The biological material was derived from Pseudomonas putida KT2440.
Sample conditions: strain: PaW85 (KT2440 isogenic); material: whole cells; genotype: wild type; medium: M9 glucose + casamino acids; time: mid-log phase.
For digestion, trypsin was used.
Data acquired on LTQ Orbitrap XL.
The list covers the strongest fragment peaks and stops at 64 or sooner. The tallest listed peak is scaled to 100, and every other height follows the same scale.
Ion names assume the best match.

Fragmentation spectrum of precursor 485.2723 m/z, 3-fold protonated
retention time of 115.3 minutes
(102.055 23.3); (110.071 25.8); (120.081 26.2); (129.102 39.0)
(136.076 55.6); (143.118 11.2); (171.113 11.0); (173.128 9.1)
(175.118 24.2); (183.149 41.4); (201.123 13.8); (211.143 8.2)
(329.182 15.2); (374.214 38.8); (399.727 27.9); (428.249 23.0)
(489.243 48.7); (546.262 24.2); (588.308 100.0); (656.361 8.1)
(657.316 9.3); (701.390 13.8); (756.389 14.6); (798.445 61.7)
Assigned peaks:
175.118,y1 +R
374.214,y3 +AQ
489.243,y4 +D
588.308,y5 +V
701.390,y6 +I
798.445,y7 +P
399.727,y7++
201.123,b2 +VT
428.249,b5 +GVA
656.361,b7 +VE
173.128,a2
143.118,int(VA-CO)
171.113,int(VA)
183.149,int(PI-CO)
211.143,int(PI)
329.182,int(TGVA)
102.055,imm. E
Rank 1: VTGVAVEPIVDAQR
Estimated confidence: near certain
Formula: C63H108N18O21
Calculated monoisotopic mass: 1452.7936 Da
Matched intensity: 71%